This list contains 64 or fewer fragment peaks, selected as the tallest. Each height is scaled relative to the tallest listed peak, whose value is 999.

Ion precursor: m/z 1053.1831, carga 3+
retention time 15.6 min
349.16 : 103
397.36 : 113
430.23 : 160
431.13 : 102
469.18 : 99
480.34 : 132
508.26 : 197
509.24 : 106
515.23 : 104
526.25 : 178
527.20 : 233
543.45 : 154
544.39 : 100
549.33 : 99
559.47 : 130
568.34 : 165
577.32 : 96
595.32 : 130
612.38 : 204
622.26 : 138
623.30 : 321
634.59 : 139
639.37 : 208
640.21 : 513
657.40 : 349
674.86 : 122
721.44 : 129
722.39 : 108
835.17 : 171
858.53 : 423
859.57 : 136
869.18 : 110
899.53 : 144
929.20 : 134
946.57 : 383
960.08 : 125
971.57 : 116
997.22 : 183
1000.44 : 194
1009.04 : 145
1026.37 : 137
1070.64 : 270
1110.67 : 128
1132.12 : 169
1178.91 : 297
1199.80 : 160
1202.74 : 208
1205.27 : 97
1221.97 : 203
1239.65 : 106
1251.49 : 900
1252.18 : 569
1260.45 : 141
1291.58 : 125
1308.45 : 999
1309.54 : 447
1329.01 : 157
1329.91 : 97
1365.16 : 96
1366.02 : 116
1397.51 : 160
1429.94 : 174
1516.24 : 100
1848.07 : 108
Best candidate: N[+0.9840]GEQLNPDQLEAVEKYEEVLHNLEFAK (0.80); or NGEQ[+0.9840]LNPDQLEAVEKYEEVLHNLEFAK (0.15)
Same sequence; the site is what is uncertain.
Neutral mass: 3156.527 Da
Ions assigned (top candidate): 1308.45 y22++ | 1251.49 y21++ | 640.21 b6-NH3+ or y16+++ | 858.53 y7+ | 657.40 b6+ | 1070.64 y9+ | 1202.74 y20++ | 639.37 b6-H2O+ | 526.25 b5-NH3+ | 1199.80 y10+ | 430.23 b4+ | 1397.51 b24++ | 543.45 b5+ | 859.57 y7+ iso1 | 721.44 y6+ | 1110.67 b10+ | 960.08 y16++ | 971.57 y8+ | 1848.07 y15+ | 1239.65 b11+ | 1365.16 y23++

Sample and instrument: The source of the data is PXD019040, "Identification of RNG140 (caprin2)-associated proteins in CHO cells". Sample source (organism): Rattus norvegicus. Sample conditions: strain: CHO; material: cells; genotype: stable expression of RNG140-GFP; treatment: anti-GFP immunoprecipitation; extract: immunoprecipitate, in-gel trypsin digest. Protease: trypsin. Spectra were acquired on LTQ Orbitrap Elite. Expect fragment mass errors of up to 0.5 m/z.